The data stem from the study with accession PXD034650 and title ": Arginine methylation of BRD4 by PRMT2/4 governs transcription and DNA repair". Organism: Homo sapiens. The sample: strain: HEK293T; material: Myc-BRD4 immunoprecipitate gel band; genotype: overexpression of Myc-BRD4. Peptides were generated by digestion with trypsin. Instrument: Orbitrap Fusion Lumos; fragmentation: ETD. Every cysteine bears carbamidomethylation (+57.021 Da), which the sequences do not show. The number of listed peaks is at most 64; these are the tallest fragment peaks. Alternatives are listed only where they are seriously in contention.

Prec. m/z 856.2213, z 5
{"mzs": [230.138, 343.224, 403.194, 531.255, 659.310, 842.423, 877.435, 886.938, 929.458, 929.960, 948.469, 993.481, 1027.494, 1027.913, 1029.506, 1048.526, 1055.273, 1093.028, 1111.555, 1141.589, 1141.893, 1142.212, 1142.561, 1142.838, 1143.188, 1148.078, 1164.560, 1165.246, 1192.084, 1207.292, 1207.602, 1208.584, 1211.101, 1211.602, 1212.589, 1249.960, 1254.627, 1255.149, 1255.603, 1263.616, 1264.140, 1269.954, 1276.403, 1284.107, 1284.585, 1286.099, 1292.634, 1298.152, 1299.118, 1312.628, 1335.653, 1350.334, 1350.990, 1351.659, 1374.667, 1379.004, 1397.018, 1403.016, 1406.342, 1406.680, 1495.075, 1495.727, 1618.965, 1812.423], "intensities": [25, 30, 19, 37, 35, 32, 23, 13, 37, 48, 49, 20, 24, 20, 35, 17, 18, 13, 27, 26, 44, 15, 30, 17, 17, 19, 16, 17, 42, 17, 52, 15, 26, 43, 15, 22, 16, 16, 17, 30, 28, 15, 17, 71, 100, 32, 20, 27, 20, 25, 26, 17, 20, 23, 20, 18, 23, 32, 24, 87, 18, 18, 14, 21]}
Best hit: QEQQQQQQQQAAAVAAAATPQAQSSQPQSMLDQQRELAR
Confidence: fairly high
Mods: none
Elemental formula: C173H286N60O65S
Theoretical neutral mass: 4276.0639 Da
Matched intensity: 23%
Bond coverage: 11 of 38
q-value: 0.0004
Protein: Bromodomain-containing protein 4 (BRD4, O60885)
Location: 1291-1329
Organism: Homo sapiens
Stretches of unproven order: Q1-Q3, Q7-A18, T19-P20, Q21-A22, Q26-E36, A38-R39
Peak assignments: z2 230.14; z3 343.22; c3 403.19; c4 531.26; c5 659.31; z14 2+ 842.42; z16 2+ 929.46; z16 2+ isotope 929.96; z17 2+ 993.48; z19 2+ 1093.03; z33 3+ 1164.56; z21 2+ 1192.08; z35 3+ 1249.96; z36 3+ 1292.63